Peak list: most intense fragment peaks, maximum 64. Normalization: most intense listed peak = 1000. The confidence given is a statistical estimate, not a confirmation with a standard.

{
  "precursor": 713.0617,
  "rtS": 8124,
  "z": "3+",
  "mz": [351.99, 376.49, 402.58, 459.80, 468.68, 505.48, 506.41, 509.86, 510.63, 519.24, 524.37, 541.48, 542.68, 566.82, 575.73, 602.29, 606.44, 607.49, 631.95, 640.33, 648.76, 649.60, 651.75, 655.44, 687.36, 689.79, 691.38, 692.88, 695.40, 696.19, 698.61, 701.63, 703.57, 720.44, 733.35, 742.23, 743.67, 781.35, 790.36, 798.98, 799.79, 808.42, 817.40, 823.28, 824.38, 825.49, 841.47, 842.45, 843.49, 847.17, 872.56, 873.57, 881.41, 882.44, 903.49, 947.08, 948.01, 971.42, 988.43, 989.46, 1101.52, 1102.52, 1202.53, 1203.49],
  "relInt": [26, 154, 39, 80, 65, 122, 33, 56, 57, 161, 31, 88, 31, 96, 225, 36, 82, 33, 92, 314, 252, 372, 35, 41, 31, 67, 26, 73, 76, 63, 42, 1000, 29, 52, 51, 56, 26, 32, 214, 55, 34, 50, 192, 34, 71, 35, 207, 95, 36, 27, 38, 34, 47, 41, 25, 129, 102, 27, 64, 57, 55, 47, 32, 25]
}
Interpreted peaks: 376.49 = y1 +K[TMT6plex], 505.48 = y2 +E, 606.44 = y3 +T, 720.44 = y4 +N, 519.24 = y7++ +TNT, 575.73 = y8++ +L, 648.76 = y9++ +F, 698.61 = y10++ +V, 798.98 = y12++ +NS, 541.48 = b5, 655.44 = b6 +N, 841.47 = b8 +SV, 817.40 = b15++, 947.08 = y15-H2O++, 524.37 = b5-NH3, 640.33 = y9-H2O++ or y9-NH3++, 790.36 = y12-H2O++ or y12-NH3++, 506.41 = y2 iso1, 542.68 = b5 iso1, 607.49 = y3 iso1, 842.45 = b8 iso1
Rank 1: LLSNINSVFLTNTNTEK[TMT6plex]
Confidence in the match: 0.99
PTMs: a TMT 6/10/11-plex tag on K17
Formula: C91[13C]4H158N23[15N]O31
Theoretical neutral mass: 2136.1629 Da
Error: +0.2 ppm
Cleavages seen: 10 of 16
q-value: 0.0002
Taxon: Mus musculus
Neutral mass: 2136.163 Da
Residues whose order the peaks leave open: L1-I5, T11-T13

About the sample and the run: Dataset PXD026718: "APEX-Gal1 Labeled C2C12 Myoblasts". The material is from Mus musculus. Experimental condition: strain: C2C12; material: myoblast cells; treatment: APEX-galectin-1 proximity labeling; extract: streptavidin enrichment of biotinylated proteins. The protein sample was treated with trypsin for digestion. Instrument and fragmentation method: Orbitrap Fusion, CID. Fragment m/z values are accurate only to about 0.5.